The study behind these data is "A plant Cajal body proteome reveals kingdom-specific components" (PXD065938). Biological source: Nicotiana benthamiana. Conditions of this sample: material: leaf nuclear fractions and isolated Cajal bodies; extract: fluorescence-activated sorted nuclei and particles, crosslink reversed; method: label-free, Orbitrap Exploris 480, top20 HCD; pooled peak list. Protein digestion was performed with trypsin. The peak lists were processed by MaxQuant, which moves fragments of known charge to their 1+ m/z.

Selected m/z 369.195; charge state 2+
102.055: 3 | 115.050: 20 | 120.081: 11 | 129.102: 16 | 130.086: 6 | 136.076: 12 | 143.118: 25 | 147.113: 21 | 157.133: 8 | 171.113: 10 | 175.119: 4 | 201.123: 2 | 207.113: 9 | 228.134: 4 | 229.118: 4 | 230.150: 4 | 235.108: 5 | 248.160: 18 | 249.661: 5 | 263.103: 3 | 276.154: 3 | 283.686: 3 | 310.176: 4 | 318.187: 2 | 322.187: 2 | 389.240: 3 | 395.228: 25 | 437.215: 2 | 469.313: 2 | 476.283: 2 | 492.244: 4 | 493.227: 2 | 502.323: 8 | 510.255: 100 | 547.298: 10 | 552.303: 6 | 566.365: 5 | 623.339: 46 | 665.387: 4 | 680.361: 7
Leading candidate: GGLDFTK
Estimated probability: 0.95
Calculated mass: 736.3756 Da | Matched intensity: 77% | Backbone bonds with an ion: 6 of 6 | Neutral mass: 736.375 Da | Order not fixed by the main ion series: none
Peaks accounted for:
102.055: 3 <?> | 115.050: 20 <b2> | 120.081: 11 <immonium F> | 129.102: 16 <y1-H2O> | 130.086: 6 <y1-NH3> | 136.076: 12 <?> | 143.118: 25 <internal GL-CO> | 147.113: 21 <y1> | 157.133: 8 <?> | 171.113: 10 <internal GL> | 175.119: 4 <?> | 201.123: 2 <internal LD-CO> | 207.113: 9 <?> | 228.134: 4 <b3> | 229.118: 4 <internal LD> | 230.150: 4 <y2-H2O> | 235.108: 5 <internal DF-CO> | 248.160: 18 <y2> | 249.661: 5 <?> | 263.103: 3 <internal DF> | 276.154: 3 <?> | 283.686: 3 <?> | 310.176: 4 <?> | 318.187: 2 <?> | 322.187: 2 <?> | 389.240: 3 <?> | 395.228: 25 <y3> | 437.215: 2 <?> | 469.313: 2 <?> | 476.283: 2 <?> | 492.244: 4 <y4-H2O> | 493.227: 2 <y4-NH3> | 502.323: 8 <?> | 510.255: 100 <y4> | 547.298: 10 <?> | 552.303: 6 <?> | 566.365: 5 <?> | 623.339: 46 <y5> | 665.387: 4 <?> | 680.361: 7 <y6>